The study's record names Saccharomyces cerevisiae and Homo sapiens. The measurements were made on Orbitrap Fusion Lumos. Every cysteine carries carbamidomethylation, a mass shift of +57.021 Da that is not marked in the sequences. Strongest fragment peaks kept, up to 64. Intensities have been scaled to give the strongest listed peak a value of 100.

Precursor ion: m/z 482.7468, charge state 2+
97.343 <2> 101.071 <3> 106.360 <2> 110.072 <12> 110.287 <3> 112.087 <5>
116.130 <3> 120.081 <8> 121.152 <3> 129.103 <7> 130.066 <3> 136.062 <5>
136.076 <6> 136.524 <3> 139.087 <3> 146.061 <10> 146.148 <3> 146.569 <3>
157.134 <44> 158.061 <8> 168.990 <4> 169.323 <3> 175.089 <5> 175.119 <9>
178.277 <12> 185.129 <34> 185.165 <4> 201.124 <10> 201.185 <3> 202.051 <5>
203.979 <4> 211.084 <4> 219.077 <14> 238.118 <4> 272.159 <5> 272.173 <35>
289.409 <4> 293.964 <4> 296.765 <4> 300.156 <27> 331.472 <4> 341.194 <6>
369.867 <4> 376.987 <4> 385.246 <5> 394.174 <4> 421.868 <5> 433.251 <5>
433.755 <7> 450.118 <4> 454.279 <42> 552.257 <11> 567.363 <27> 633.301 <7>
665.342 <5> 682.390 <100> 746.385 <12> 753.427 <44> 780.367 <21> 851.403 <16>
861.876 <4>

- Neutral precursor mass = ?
  The value is 963.479 Da, the product of (m/z − 1.00728) and 2.

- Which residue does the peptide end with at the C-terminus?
  Arginine, symbol R.

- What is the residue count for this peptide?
  A total of 8 residues.

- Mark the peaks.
  175.12 y(1) +R; 272.17 y(2) +P; 552.26 y(4) +LS[+79.9663]; 665.34 y(5) +I; 780.37 y(6) +D; 851.40 y(7) +A; 185.13 b(2) +LA; 300.16 b(3) +D; 341.19 y(3)-98; 454.28 y(4)-98; 567.36 y(5)-98; 682.39 y(6)-98; 753.43 y(7)-98; 157.13 a(2); 272.16 a(3); 394.17 internal-ILS[+79.9663]; 112.09 immonium R-17

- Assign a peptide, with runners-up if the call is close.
  LADILS[+79.9663]PR
Estimated confidence: 99%